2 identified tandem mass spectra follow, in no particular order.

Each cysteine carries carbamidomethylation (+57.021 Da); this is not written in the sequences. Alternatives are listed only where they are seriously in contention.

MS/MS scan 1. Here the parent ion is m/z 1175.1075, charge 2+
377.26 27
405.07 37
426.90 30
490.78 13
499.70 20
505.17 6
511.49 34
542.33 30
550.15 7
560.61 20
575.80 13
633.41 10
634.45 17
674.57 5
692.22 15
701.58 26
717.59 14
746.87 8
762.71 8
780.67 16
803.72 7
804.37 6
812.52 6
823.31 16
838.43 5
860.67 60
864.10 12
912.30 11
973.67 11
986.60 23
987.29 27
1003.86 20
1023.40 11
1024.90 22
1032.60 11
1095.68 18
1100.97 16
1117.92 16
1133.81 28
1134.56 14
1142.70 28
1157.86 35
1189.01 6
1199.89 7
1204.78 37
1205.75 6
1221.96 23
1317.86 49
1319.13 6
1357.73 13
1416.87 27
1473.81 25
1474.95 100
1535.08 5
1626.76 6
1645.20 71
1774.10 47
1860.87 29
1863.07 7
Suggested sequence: AAYALSEGLGVIACIGEKLEER
Estimated confidence: high
Mods: only the fixed ones
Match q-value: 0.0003
From protein: Triosephosphate isomerase, chloroplastic (TIM, Q9SKP6)
Order taken from the database: A1-A4, L5-L9, K18-R22
Peak identities:
- y5, 674.57
- y6, 803.72
- y7, 860.67
- y8, 973.67
- y9, 1133.81
- y10, 1204.78
- y11, 1317.86
- y12, 1416.87
- y13, 1473.81
- y18++, 987.29
- b4, 377.26
- b11, 1032.60
- b13-NH3, 1199.89
- a13, 1189.01
- y10 isotope, 1205.75

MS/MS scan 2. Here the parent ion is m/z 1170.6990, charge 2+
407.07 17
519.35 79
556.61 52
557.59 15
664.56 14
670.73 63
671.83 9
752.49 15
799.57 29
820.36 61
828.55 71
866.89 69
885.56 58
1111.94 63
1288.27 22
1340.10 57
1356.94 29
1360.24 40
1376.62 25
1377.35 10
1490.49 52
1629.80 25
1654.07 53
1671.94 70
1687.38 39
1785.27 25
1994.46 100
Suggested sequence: LIDVDVPVIGGHAGITILPLLSK
Estimated confidence: fairly high
Mods: none
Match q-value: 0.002
Order taken from the database: L1-D5, V6-P7, V8-I17, L18-L20, L21-K23
Peak identities:
- y6, 670.73
- y18, 1785.27
- b5, 556.61
- b7, 752.49
- b20, 1994.46
- y6 isotope, 671.83

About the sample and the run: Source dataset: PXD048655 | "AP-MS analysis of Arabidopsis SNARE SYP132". The sample under study is from Arabidopsis thaliana. The study identifies proteins that associate with the Arabidopsis plasma membrane SNARE SYP132. GFP-SYP132 and the control GPI-GFP were immunoprecipitated with GFP-trap from purified plasma membrane fractions, and the co-purified proteins were identified by LC-MS/MS. Conditions of this sample: material: plasma membrane fraction, GFP-trap co-immunoprecipitate. Peptides were produced with trypsin as the protease. MS2 spectra: CID, acquired on LTQ Orbitrap Elite. The fragment scans are low resolution (about ±0.5 m/z).